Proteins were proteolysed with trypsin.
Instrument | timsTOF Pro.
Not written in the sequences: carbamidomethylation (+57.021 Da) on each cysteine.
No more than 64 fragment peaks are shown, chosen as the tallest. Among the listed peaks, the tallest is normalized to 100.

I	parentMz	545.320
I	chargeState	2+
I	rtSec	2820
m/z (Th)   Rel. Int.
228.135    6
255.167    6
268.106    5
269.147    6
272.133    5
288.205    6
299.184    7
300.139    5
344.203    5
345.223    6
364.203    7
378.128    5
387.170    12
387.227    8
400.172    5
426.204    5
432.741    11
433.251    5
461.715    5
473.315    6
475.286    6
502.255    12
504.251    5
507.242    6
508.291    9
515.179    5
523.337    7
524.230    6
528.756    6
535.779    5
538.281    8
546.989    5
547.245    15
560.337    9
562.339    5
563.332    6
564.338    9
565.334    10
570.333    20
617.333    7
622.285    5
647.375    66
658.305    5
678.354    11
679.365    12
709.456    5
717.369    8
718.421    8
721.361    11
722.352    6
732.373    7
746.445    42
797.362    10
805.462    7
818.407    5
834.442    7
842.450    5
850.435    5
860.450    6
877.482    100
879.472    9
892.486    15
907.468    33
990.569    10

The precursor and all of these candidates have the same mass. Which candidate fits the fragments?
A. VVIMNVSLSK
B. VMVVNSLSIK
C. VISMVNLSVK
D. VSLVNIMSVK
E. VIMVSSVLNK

Result: E, VIMVSSVLNK.

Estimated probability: 0.99
Fragment assignments:
473.315  y4
560.337  y5
647.375  y6
746.445  y7
877.482  y8
990.569  y9
344.203  b3
617.333  b6
860.450  y8-17
387.227  SSVL internal